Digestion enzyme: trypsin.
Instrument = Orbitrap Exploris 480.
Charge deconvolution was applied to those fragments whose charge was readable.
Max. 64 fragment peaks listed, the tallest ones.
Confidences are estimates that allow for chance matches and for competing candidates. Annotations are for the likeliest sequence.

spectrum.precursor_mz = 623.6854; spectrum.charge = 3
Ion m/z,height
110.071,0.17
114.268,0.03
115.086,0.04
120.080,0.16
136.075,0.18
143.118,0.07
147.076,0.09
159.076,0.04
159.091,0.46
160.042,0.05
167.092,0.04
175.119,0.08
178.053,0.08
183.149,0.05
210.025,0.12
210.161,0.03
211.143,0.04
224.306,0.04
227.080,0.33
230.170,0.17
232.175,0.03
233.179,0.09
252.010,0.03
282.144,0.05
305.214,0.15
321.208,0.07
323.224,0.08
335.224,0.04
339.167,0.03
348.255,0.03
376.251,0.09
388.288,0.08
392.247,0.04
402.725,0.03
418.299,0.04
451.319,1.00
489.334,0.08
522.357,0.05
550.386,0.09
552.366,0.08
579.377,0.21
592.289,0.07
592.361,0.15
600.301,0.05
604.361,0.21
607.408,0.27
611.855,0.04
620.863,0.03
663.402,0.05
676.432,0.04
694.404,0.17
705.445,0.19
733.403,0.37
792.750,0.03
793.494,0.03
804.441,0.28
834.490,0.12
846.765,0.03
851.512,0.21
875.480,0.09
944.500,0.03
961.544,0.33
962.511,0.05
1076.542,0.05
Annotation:
m/z 451.319: y1 +K[TMTpro]
m/z 550.386: y2 +V
m/z 607.408: y3 +G
m/z 793.494: y4 +W
m/z 376.251: b1 +[TMTpro]-A
m/z 489.334: b2 +L
m/z 604.361: b3 +D
m/z 733.403: b4 +E
m/z 804.441: b5 +A
m/z 875.480: b6 +A
m/z 962.511: b7 +S
m/z 1076.542: b8 +N
m/z 944.500: b7-H2O
m/z 348.255: a1
m/z 159.076: internal-AS
m/z 159.091: Imm-W
m/z 305.214: whole tag
Leading candidate: [TMTpro]-ALDEAASNWGVK[TMTpro] - secure
Mods: a TMTpro tag on the N-terminus and a TMTpro tag on K12; Theoretical neutral mass: 1868.0289 Da; Precursor mass error: +2.9 ppm; Explained intensity: 44%; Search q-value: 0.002; Measured neutral mass: 1868.034 Da; Specificity: one end was not made by the enzyme